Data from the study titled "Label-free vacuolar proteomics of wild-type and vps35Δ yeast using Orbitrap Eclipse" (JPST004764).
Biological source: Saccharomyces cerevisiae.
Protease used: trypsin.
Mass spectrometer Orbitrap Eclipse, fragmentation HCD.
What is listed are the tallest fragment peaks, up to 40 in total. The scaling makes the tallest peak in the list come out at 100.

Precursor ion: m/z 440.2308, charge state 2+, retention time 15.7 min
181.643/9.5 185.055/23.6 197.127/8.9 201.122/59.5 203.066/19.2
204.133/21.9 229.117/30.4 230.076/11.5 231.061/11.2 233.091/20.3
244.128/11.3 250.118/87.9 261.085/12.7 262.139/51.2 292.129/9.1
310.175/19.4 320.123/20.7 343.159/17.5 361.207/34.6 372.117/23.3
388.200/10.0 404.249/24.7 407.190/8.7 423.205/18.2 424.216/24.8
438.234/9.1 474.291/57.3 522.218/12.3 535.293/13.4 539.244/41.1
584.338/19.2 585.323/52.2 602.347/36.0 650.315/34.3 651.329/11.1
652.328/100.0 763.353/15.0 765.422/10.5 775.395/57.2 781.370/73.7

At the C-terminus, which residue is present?
That is lysine (K).

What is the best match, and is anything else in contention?
NYQLVDK
Posterior probability: 99%
Alternative assignments: n/a

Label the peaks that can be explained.
- 244.128: y2-H2O+
- 250.118: a2+
- 261.085: b2-NH3+
- 262.139: y2+
- 361.207: y3+
- 474.291: y4+
- 584.338: y5-H2O+
- 585.323: y5-NH3+
- 602.347: y5+
Probable second peptide in the scan: VEIDNYK/2 at m/z 440.72, with b2+ 229.117, y2+ 310.175, y3+ 424.216, y4+ 539.244, y5+ 652.328, y6+ 781.370